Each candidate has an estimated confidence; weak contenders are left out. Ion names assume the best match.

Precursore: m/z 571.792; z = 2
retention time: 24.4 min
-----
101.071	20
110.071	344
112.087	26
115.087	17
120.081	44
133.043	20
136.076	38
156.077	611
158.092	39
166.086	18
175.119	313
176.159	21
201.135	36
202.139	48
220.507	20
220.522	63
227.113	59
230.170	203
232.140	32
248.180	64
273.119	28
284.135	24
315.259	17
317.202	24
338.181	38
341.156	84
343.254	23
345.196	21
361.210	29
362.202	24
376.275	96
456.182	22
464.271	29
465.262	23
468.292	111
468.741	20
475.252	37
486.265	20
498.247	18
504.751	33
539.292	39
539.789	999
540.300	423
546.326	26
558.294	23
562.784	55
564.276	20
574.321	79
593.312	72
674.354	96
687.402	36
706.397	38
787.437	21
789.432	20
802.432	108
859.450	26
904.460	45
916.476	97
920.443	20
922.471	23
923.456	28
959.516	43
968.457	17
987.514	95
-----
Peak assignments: y1 = 175.119, b1 = 317.202, b2 = 464.271, b3 = 593.312, b4 = 706.397, b6 = 968.457, y1-NH3 = 158.092, y2-NH3 = 273.119, y4-CH4SO = 486.265, b5-CH4SO = 789.432, b6-CH4SO = 904.460, precursor-CH4SO++ = 539.789, precursor-H2O++ = 562.784, R-NH3 immonium = 112.087, F immonium = 120.081, whole tag = 230.170
Call: [TMT6plex]-SFELM[Oxidation]DR (probable)
Modified residues: a TMT 6/10/11-plex tag on the N-terminus and oxidation on M5
Calculated monoisotopic mass: 1141.5641 Da
Bond coverage: 5 of 6
Neutral mass: 1141.569 Da
Order taken from the database: M5-D6

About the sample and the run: This sample is of Oceanidesulfovibrio marinus origin. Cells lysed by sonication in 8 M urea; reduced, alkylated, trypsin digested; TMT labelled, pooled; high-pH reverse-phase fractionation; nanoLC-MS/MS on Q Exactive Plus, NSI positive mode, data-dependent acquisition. Recorded for this sample: run type: fraction series; strain: CS1; material: cells. The protease here was trypsin. How were the spectra acquired? On Q Exactive Plus, using HCD.